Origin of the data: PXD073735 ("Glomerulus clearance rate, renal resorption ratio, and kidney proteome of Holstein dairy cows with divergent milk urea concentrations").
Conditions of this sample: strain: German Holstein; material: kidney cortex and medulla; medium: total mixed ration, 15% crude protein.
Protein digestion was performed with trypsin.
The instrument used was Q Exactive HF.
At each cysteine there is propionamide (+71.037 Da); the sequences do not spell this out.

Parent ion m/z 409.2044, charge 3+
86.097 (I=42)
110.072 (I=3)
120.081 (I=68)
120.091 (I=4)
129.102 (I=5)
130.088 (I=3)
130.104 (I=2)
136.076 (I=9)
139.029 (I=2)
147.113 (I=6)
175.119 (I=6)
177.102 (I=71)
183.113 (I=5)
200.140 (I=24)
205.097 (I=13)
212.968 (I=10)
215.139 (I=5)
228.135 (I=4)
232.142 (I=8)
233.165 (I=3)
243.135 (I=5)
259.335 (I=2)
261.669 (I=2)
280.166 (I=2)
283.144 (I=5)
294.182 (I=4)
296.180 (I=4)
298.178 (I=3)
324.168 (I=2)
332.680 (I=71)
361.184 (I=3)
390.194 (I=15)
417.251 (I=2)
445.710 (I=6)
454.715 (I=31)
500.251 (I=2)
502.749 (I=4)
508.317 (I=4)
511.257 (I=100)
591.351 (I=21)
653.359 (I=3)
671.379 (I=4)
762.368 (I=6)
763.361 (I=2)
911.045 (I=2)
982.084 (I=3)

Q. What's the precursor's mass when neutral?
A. 1224.591 Da, the result of (m/z minus 1.00728) times 3.

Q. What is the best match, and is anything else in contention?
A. GFLEDFREGR
Assignment confidence: firm
Lower-ranked matches: none

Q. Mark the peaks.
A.
- 86.10: imm(L/I)
- 120.08: imm(F)
- 175.12: y1+
- 177.10: a2+
- 205.10: b2+
- 215.14: internal LE-CO
- 232.14: y2+
- 243.14: internal LE
- 324.17: y5-NH3++
- 332.68: y5++
- 361.18: y3+
- 390.19: y6++
- 445.71: y7-H2O++
- 454.72: y7++
- 502.75: y8-NH3++
- 511.26: y8++

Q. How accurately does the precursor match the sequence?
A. theoretical_mz=409.2035; error=+2.1 ppm.

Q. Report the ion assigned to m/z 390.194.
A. It is y6++ at m/z 390.194: the last 6 residues (DFREGR), charge 2+.